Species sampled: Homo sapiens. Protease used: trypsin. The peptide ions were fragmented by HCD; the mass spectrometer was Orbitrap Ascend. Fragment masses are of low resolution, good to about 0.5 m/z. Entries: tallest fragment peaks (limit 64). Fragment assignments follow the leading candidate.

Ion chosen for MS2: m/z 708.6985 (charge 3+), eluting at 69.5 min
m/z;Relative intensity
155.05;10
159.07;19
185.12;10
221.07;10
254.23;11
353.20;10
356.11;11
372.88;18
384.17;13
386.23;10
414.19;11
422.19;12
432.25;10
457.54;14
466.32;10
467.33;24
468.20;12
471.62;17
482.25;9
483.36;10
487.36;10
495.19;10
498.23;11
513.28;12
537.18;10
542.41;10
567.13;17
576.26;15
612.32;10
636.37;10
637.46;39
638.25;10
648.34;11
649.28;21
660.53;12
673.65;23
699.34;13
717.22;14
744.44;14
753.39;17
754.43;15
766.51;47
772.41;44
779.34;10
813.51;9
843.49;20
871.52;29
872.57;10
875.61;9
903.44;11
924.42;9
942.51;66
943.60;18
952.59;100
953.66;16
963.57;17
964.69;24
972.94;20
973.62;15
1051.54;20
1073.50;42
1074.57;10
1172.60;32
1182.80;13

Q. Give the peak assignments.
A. y8 (952.59), b9 (942.51), y7 (766.51), b7 (772.41), b10 (1073.50), y6 (637.46), b11 (1172.60), b8 (871.52), y4 (467.33), a8 (843.49), imm. W (159.07), b9+i (943.60), y8+i (953.66), b5 (576.26), b13^2 or a7 (744.44), y10 (1182.80), b3-H2O (414.19), y2 (254.23), y1 (155.05), b3 (432.25), b8+i (872.57), b10+i (1074.57), y3 (353.20)

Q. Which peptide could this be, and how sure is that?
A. YMHSGPVVAMVWEGLNVVK(+8), 99%

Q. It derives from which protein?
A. Nucleoside diphosphate kinase A (NME1, P15531), residues 67 to 85 (other genes whose proteins hold it: 1).

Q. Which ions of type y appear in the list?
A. y1, y2, y3, y4, y6, y7, y8 and y10.